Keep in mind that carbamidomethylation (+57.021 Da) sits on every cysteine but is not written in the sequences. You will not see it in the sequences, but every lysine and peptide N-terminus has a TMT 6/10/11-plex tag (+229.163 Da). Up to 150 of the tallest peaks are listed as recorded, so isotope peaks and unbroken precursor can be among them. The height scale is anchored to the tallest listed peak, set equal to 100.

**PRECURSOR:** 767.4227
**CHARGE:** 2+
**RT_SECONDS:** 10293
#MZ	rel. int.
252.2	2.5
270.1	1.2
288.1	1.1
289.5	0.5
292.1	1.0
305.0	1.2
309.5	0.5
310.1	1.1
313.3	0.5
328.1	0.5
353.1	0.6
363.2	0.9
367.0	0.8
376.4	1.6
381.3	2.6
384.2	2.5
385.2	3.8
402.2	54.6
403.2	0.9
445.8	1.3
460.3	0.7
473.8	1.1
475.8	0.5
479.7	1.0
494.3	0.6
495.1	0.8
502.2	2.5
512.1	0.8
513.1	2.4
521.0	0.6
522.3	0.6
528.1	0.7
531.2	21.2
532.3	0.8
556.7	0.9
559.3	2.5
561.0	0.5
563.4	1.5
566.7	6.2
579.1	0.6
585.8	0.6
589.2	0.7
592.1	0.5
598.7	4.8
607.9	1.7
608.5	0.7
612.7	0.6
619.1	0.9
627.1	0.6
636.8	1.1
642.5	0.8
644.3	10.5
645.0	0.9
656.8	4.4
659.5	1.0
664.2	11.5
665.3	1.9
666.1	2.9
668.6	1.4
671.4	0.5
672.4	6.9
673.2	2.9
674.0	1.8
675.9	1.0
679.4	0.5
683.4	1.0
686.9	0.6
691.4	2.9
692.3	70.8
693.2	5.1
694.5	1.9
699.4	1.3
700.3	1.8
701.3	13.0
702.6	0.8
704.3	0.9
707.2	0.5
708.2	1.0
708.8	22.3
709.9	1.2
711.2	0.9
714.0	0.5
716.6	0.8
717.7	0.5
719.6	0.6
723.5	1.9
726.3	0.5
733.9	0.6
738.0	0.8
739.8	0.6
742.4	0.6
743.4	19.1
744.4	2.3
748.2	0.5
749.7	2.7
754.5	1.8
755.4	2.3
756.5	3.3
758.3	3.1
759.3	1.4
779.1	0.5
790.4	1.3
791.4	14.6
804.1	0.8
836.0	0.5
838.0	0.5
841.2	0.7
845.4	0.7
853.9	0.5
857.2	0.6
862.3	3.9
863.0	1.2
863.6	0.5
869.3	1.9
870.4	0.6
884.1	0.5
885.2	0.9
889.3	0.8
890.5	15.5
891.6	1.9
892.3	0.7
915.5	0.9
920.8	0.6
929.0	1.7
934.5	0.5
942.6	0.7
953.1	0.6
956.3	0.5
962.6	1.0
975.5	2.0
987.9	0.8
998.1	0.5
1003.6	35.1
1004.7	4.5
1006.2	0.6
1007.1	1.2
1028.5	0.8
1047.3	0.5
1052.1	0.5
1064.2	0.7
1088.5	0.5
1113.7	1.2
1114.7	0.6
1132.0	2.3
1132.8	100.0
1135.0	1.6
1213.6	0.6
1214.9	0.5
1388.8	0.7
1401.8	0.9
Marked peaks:
ion	m/z
y4-H2O	384.2
y4-NH3	385.2
y4	402.2
y4 iso1	403.2
y5-H2O	513.1
y5	531.2
y5 iso1	532.3
b3	559.3
y6	644.3
b4	672.4
b5	743.4
b5 iso1	744.4
y7	791.4
y8	862.3
b6	890.5
b6 iso1	891.6
y9	975.5
b7	1003.6
b7 iso1	1004.7
b8	1132.8
Matches:
  DTLLAFLEPTAN (confidence 99%)
Monoisotopic mass: 1532.8289 Da; Precursor mass error: +1.3 ppm; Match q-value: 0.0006; Taxon: Paratrimastix pyriformis; Termini: one end was not made by the enzyme

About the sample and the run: Sample from Paratrimastix pyriformis. Sample details: material: cells; tmt channels: differential centrifugation subcellular fractions (LOPIT). Proteins were proteolysed with trypsin. Fragmentation: CID; instrument: Orbitrap Fusion. Expect fragment mass errors of up to 0.5 m/z.